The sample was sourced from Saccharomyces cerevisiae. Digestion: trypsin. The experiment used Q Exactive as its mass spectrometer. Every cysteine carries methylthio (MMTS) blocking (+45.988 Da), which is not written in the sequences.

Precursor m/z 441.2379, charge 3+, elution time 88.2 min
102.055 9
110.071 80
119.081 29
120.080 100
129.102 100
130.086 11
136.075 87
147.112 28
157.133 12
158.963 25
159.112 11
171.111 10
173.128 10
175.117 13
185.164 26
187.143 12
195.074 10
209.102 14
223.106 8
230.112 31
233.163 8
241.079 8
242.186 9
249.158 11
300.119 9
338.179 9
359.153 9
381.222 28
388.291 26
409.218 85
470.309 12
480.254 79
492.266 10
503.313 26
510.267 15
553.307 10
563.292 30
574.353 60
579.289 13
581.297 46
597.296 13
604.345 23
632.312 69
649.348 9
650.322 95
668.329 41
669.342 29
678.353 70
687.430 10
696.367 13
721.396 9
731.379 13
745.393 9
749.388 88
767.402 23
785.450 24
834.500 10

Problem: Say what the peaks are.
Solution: 102.055 is immonium E | 120.080 is immonium F | 129.102 is y1-H2O | 130.086 is y1-NH3 | 147.112 is y1 | 230.112 is b2 | 359.153 is b3 | 388.291 is y3 | 503.313 is y4 | 574.353 is y5 | 579.289 is b10-H2O^2 | 687.430 is y6 | 834.500 is y7

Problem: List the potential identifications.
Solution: TQEEFLADLKK - firm

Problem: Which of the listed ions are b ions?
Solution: b2 and b3.

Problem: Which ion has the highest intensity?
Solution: Peak m/z 120.080 -> immonium F: the immonium ion of phenylalanine.

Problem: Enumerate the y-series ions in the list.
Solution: y1, y3, y4, y5, y6 and y7.